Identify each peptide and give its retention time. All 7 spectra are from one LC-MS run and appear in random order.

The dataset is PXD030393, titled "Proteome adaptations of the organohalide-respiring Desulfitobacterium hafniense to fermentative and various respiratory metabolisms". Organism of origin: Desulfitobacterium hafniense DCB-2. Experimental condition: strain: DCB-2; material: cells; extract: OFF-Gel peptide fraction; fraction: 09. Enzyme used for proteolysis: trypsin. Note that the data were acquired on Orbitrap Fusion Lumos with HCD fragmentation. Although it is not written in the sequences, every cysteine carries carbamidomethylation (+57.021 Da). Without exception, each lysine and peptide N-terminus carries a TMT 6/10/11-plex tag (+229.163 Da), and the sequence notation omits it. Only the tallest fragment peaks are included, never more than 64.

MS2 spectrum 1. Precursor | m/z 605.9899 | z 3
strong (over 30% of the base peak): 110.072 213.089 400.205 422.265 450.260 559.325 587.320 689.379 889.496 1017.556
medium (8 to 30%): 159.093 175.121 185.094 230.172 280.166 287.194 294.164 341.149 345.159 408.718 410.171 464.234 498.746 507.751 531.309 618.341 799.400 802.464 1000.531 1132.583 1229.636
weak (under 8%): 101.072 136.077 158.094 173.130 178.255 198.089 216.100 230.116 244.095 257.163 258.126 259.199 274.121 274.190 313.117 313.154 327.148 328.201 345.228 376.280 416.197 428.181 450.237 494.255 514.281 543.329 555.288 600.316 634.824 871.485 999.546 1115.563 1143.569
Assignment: GYHPDQSIASWAVR
Confidence: 0.99
Competing matches: none in contention
What each peak is:
* 175.12 = y1
* 274.19 = y2
* 345.23 = y3
* 531.31 = y4
* 618.34 = y5
* 689.38 = y6
* 802.46 = y7
* 889.50 = y8
* 1017.56 = y9
* 1132.58 = y10
* 1229.64 = y11
* 287.19 = b1
* 450.26 = b2
* 587.32 = b3
* 294.16 = b3 2+
* 799.40 = b5
* 400.21 = b5 2+
* 464.23 = b6 2+
* 507.75 = b7 2+
* 158.09 = y1-NH3
* 257.16 = y2-NH3
* 328.20 = y3-NH3
* 514.28 = y4-NH3
* 871.49 = y8-H2O
* 999.55 = y9-H2O
* 1000.53 = y9-NH3
* 1115.56 = y10-NH3
* 498.75 = b7-H2O 2+
* 555.29 = b8-H2O 2+
* 259.20 = a1
* 422.27 = a2
* 559.33 = a3
* 600.32 = precursor-NH3 3+
* 185.09 = internal PD-CO
* 198.09 = internal QS-H2O
* 213.09 = internal PD
* 216.10 = internal QS
* 244.10 = internal DQ
* 258.13 = internal WA
* 274.12 = internal SW
* 327.15 = internal ASW-H2O
* 341.15 = internal PDQ
* 345.16 = internal ASW
* 416.20 = internal ASWA
* 428.18 = internal PDQS
* 101.07 = immonium Q
* 110.07 = immonium H
* 136.08 = immonium Y
* 159.09 = immonium W
* 230.17 = cleaved tag
tR = 79.5 min

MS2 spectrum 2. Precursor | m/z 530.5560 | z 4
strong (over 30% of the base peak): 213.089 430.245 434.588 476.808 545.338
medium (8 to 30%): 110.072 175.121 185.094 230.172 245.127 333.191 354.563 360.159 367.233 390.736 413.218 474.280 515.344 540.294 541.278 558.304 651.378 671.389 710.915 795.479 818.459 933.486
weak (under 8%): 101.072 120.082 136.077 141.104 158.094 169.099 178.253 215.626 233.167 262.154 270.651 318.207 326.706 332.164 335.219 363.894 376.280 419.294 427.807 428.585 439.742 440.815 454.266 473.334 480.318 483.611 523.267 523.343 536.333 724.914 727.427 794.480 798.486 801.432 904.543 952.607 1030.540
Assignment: HIKDHPDFIQPASR
Confidence: 0.99
Competing matches: none in contention
What each peak is:
* 175.12 = y1
* 262.15 = y2
* 333.19 = y3
* 430.25 = y4
* 215.63 = y4 2+
* 558.30 = y5
* 671.39 = y6
* 818.46 = y7
* 933.49 = y8
* 1030.54 = y9
* 367.23 = b1
* 480.32 = b2
* 419.29 = b3 2+
* 952.61 = b4
* 476.81 = b4 2+
* 318.21 = b4 3+
* 545.34 = b5 2+
* 363.89 = b5 3+
* 651.38 = b7 2+
* 434.59 = b7 3+
* 724.91 = b8 2+
* 483.61 = b8 3+
* 158.09 = y1-NH3
* 245.13 = y2-NH3
* 413.22 = y4-NH3
* 540.29 = y5-H2O
* 541.28 = y5-NH3
* 270.65 = y5-H2O 2+
* 801.43 = y7-NH3
* 536.33 = b5-H2O 2+
* 141.10 = internal PA-CO
* 169.10 = internal PA
* 185.09 = internal PD-CO
* 213.09 = internal PD
* 360.16 = internal PDF
* 101.07 = immonium Q
* 110.07 = immonium H
* 120.08 = immonium F
* 230.17 = cleaved tag
tR = 62.7 min

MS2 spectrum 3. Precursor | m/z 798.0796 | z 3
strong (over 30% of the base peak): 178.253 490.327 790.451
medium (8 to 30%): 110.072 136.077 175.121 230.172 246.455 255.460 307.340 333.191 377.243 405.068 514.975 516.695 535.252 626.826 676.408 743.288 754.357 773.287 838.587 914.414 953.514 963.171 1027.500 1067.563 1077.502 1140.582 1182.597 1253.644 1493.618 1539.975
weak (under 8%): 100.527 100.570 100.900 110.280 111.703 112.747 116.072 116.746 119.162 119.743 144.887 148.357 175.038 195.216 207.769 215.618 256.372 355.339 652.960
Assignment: FIWNYGGNALINQHSDTGR
Confidence: 0.99
Competing matches: none in contention
What each peak is:
* 175.12 = y1
* 333.19 = y3
* 535.25 = y5
* 914.41 = y8
* 1027.50 = y9
* 1140.58 = y10
* 377.24 = b1
* 490.33 = b2
* 676.41 = b3
* 790.45 = b4
* 953.51 = b5
* 1067.56 = b7
* 110.07 = immonium H
* 136.08 = immonium Y
* 230.17 = cleaved tag
tR = 97.4 min

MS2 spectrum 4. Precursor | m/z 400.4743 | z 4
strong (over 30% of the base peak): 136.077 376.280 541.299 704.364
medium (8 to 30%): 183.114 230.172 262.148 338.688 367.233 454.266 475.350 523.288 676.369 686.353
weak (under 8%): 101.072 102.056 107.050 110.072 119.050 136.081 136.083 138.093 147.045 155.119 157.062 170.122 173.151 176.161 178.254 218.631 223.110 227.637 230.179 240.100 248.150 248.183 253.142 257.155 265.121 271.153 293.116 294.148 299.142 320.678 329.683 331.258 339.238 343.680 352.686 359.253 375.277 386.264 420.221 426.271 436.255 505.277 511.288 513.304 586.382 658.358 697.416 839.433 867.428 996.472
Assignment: HSSYYEQVK
Confidence: 0.99
Competing matches: none in contention
What each peak is:
* 376.28 = y1
* 475.35 = y2
* 367.23 = b1
* 454.27 = b2
* 227.64 = b2 2+
* 541.30 = b3
* 271.15 = b3 2+
* 704.36 = b4
* 352.69 = b4 2+
* 867.43 = b5
* 996.47 = b6
* 359.25 = y1-NH3
* 586.38 = y3-NH3
* 436.26 = b2-H2O
* 218.63 = b2-H2O 2+
* 523.29 = b3-H2O
* 262.15 = b3-H2O 2+
* 686.35 = b4-H2O
* 343.68 = b4-H2O 2+
* 339.24 = a1
* 426.27 = a2
* 513.30 = a3
* 676.37 = a4
* 839.43 = a5
* 265.12 = internal YE-CO
* 293.12 = internal YE
* 101.07 = immonium Q
* 102.06 = immonium E
* 110.07 = immonium H
* 136.08 = immonium Y
* 230.17 = cleaved tag
tR = 57.1 min

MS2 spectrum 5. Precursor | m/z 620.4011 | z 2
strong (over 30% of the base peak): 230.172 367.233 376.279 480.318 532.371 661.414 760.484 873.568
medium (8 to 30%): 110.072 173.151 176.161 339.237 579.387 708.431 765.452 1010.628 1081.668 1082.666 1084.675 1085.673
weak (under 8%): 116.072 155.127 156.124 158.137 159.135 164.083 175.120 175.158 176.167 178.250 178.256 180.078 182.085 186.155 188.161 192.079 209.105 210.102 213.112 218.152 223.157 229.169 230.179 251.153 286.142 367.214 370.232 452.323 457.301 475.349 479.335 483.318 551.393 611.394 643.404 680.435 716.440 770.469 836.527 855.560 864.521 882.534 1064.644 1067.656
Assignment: HIVEGVK
Confidence: 0.99
Competing matches: none in contention
What each peak is:
* 376.28 = y1
* 475.35 = y2
* 532.37 = y3
* 661.41 = y4
* 760.48 = y5
* 873.57 = y6
* 367.23 = b1
* 480.32 = b2
* 579.39 = b3
* 708.43 = b4
* 765.45 = b5
* 864.52 = b6
* 643.40 = y4-H2O
* 855.56 = y6-H2O
* 339.24 = a1
* 452.32 = a2
* 551.39 = a3
* 680.44 = a4
* 836.53 = a6
* 611.39 = precursor-H2O 2+
* 286.14 = internal VEG
* 110.07 = immonium H
* 230.17 = cleaved tag
tR = 60.7 min

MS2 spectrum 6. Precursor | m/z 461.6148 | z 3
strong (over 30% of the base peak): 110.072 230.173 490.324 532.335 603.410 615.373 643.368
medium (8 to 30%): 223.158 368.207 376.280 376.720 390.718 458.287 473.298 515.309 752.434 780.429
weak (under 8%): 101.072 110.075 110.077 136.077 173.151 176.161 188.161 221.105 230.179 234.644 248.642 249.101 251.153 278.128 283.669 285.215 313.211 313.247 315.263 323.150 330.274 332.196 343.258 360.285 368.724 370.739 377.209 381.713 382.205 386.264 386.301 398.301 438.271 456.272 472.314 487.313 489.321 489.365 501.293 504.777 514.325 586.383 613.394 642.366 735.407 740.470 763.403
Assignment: LDGQHINK
Confidence: 0.99
Competing matches: none in contention
What each peak is:
* 376.28 = y1
* 490.32 = y2
* 603.41 = y3
* 740.47 = y4
* 370.74 = y4 2+
* 343.26 = b1
* 458.29 = b2
* 515.31 = b3
* 643.37 = b4
* 780.43 = b5
* 390.72 = b5 2+
* 472.31 = y2-H2O
* 473.30 = y2-NH3
* 586.38 = y3-NH3
* 763.40 = b5-NH3
* 381.71 = b5-H2O 2+
* 382.21 = b5-NH3 2+
* 315.26 = a1
* 487.31 = a3
* 615.37 = a4
* 752.43 = a5
* 223.16 = internal HI-CO
* 251.15 = internal HI
* 323.15 = internal GQH
* 101.07 = immonium Q
* 110.07 = immonium H
* 230.17 = cleaved tag
tR = 60.5 min

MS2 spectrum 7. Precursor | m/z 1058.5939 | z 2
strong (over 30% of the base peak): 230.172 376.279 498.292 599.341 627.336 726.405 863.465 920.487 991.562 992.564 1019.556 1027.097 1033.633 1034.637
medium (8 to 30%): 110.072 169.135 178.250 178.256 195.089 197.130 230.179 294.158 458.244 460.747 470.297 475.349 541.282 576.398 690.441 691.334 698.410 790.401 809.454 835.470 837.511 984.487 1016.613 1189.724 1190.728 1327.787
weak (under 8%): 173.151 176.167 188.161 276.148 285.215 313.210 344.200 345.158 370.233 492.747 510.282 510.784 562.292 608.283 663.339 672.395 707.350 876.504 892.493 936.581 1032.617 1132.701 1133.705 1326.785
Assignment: M(+15.99)GQEVHGVPVFNTVK
Confidence: 0.99
Competing matches: none in contention
What each peak is:
* 376.28 = y1
* 475.35 = y2
* 576.40 = y3
* 690.44 = y4
* 837.51 = y5
* 936.58 = y6
* 1033.63 = y7
* 1132.70 = y8
* 1189.72 = y9
* 1326.79 = y10
* 562.29 = b3
* 691.33 = b4
* 790.40 = b5
* 984.49 = b7
* 492.75 = b7 2+
* 1016.61 = y7-NH3
* 370.23 = b2-CH4SO
* 498.29 = b3-CH4SO
* 627.34 = b4-CH4SO
* 726.41 = b5-CH4SO
* 863.47 = b6-CH4SO
* 920.49 = b7-CH4SO
* 1019.56 = b8-CH4SO
* 663.34 = a4
* 294.16 = internal VHG
* 344.20 = internal PVF
* 458.24 = internal PVFN
* 110.07 = immonium H
* 230.17 = cleaved tag
* 1034.64 = y7 iso1
* 1133.71 = y8 iso1
* 1190.73 = y9 iso1
tR = 80.2 min